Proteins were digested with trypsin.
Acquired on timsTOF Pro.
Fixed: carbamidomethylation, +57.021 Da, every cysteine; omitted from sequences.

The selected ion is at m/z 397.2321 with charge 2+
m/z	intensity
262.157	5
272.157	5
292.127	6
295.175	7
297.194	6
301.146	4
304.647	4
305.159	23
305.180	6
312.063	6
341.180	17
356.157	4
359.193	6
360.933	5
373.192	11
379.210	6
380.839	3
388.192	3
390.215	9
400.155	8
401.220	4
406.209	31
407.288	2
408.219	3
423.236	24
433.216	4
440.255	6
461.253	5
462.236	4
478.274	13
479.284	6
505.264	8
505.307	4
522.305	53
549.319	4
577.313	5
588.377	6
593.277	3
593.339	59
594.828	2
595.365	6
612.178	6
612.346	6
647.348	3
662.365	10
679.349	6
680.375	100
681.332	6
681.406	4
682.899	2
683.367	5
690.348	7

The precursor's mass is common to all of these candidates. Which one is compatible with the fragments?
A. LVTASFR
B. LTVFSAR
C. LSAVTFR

The answer is C. Matched b and y ions per candidate: 1 for A, 1 for B and 5 for C.

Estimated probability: 98%
Marked peaks: 272.157 is b3; 305.159 is y2-NH3; 359.193 is internal SAVT; 406.209 is y3-NH3; 423.236 is y3; 522.305 is y4; 593.339 is y5; 662.365 is y6-H2O; 680.375 is y6